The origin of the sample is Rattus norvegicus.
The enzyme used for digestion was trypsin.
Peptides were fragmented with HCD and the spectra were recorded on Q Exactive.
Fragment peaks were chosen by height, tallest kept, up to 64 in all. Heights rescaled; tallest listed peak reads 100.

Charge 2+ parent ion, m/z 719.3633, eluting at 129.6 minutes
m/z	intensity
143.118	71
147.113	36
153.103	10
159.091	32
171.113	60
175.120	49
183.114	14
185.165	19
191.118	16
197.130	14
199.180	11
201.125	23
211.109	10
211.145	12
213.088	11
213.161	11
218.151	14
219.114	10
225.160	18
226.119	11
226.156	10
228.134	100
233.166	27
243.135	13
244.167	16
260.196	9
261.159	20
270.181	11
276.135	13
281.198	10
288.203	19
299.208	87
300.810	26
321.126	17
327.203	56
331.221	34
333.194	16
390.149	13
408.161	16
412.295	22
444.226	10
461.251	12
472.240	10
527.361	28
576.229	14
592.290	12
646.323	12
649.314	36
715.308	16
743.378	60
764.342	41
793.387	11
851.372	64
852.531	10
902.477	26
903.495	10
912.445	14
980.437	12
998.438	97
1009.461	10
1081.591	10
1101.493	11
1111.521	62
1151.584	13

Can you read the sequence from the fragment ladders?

The precursor sits at m/z 719.3633 with charge 2+, so the neutral mass is 1436.712 Da.

Beginning at water plus a proton (19.018), read the y ions from the C-terminus:
y1 147.113: +128.095 = K
y2 333.194: +186.081 = W
y3 461.251: +128.057 = Q
y4 592.290: +131.039 = M
y5 649.314: +57.024 = G
y6 764.342: +115.028 = tentatively D
y7 851.372: +87.030 = S
y8 998.438: +147.066 = F
y9 1111.521: +113.083 = L/I
Last y ion to MH+: 326.20 = a gap, not read here

b series, reading in from the N-terminus, initial value a proton (1.007):
b2 171.113: +170.106 = tentatively A + V, or G + L/I, order unknown
b3 228.134: +57.021 = G
b4 327.203: +99.069 = V

Putting the steps together: <gap 170.106>GVLFS<gap 115.028>GMQWK. This is not a full sequence. L = Leu or Ile.

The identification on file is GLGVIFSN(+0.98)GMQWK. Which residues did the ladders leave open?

170.106: GL, 170.106 by calculation
115.028: N(+0.98), 115.027 by calculation
Peptide mass: 1436.712 Da (calculated).

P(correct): 99%
Assignments:
143.118	a2
147.113	y1
153.103	b2-H2O
159.091	immonium W
171.113	b2
185.165	internal VI-CO
213.161	internal VI
228.134	b3
233.166	internal IF-CO
261.159	internal IF
270.181	internal LGV
299.208	a4
327.203	b4
333.194	y2
444.226	y3-NH3
461.251	y3
592.290	y4
649.314	y5
764.342	y6
851.372	y7
980.437	y8-H2O
998.438	y8
1111.521	y9